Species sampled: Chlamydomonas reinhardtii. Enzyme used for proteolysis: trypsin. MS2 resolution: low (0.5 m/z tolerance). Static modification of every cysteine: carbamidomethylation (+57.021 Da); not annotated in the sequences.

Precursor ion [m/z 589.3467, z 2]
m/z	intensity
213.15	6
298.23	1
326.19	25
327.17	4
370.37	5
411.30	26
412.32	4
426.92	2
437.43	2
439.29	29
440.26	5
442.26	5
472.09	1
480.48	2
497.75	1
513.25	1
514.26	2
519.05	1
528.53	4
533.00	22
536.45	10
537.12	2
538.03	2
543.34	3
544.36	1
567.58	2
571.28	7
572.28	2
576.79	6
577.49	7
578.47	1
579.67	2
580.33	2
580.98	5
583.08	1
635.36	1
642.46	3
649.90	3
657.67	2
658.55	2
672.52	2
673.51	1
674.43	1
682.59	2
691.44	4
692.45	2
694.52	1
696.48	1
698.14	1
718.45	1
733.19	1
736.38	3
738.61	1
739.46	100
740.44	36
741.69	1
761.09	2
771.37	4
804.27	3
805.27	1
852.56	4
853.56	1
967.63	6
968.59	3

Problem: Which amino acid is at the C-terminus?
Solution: R = arginine.

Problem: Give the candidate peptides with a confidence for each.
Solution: LPDIPVTPGLR
Estimated probability: 99%

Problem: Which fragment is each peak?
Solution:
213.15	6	unassigned
298.23	1	unassigned
326.19	25	b3
327.17	4	unassigned
370.37	5	y7^2
411.30	26	a4
412.32	4	unassigned
426.92	2	y8^2
437.43	2	unassigned
439.29	29	b4
440.26	5	b4+i
442.26	5	y4
472.09	1	unassigned
480.48	2	unassigned
497.75	1	unassigned
513.25	1	unassigned
514.26	2	unassigned
519.05	1	unassigned
528.53	4	unassigned
533.00	22	y10^2
536.45	10	b5
537.12	2	unassigned
538.03	2	unassigned
543.34	3	y5
544.36	1	y5+i
567.58	2	unassigned
571.28	7	unassigned
572.28	2	unassigned
576.79	6	unassigned
577.49	7	unassigned
578.47	1	unassigned
579.67	2	unassigned
580.33	2	precursor-H2O^2
580.98	5	unassigned
583.08	1	unassigned
635.36	1	unassigned
642.46	3	y6
649.90	3	unassigned
657.67	2	unassigned
658.55	2	unassigned
672.52	2	unassigned
673.51	1	unassigned
674.43	1	unassigned
682.59	2	unassigned
691.44	4	unassigned
692.45	2	unassigned
694.52	1	unassigned
696.48	1	unassigned
698.14	1	unassigned
718.45	1	unassigned
733.19	1	unassigned
736.38	3	b7
738.61	1	unassigned
739.46	100	y7
740.44	36	y7+i
741.69	1	unassigned
761.09	2	unassigned
771.37	4	unassigned
804.27	3	unassigned
805.27	1	unassigned
852.56	4	y8
853.56	1	y8+i
967.63	6	y9
968.59	3	y9+i

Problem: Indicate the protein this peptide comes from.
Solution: Glycylpeptide N-tetradecanoyltransferase (CHLRE_06g251100v5, A0A2K3DM01), residues 228 to 238.

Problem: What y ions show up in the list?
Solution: y4, y5, y6, y7, y8, y9 and y10.

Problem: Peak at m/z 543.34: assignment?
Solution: The m/z 543.34 peak is y5, meaning the last 5 residues (TPGLR), charge 1+.

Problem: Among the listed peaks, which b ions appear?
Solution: b3, b4, b5 and b7.